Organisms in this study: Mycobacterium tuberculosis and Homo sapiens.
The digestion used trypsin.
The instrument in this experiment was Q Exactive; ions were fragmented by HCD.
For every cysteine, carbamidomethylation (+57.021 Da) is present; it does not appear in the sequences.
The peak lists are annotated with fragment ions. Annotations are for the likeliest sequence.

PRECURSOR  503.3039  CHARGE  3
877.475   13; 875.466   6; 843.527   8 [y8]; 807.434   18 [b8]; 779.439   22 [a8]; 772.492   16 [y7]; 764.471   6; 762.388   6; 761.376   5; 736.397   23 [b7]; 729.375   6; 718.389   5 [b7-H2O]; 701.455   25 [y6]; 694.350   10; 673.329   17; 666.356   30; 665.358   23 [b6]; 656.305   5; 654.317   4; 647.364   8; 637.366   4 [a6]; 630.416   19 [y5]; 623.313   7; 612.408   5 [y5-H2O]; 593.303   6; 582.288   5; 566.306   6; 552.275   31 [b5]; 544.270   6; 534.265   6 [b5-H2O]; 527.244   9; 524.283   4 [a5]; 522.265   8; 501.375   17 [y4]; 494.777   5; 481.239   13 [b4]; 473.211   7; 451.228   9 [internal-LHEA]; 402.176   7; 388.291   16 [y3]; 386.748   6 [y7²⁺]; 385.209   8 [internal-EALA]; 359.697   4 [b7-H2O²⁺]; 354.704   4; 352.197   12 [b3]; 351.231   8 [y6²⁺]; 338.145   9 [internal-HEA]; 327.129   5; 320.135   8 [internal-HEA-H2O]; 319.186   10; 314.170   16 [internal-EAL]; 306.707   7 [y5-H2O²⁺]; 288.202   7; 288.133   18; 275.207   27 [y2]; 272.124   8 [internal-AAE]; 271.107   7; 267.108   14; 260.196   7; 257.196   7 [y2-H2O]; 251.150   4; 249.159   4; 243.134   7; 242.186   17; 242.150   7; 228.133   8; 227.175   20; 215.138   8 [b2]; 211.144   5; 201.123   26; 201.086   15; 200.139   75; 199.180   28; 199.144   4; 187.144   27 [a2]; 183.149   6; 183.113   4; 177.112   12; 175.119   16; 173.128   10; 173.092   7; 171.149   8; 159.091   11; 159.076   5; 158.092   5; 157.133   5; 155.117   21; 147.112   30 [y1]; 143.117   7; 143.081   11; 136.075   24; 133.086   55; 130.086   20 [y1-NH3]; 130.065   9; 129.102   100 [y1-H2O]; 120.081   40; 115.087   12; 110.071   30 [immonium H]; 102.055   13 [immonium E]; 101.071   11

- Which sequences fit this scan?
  {"TLHEALAAAELLKK": "probable, 90%"}

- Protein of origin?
  Transketolase (TKT, P29401, Homo sapiens), residues 511 to 524.

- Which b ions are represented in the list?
  b2, b3, b4, b5, b6, b7 and b8.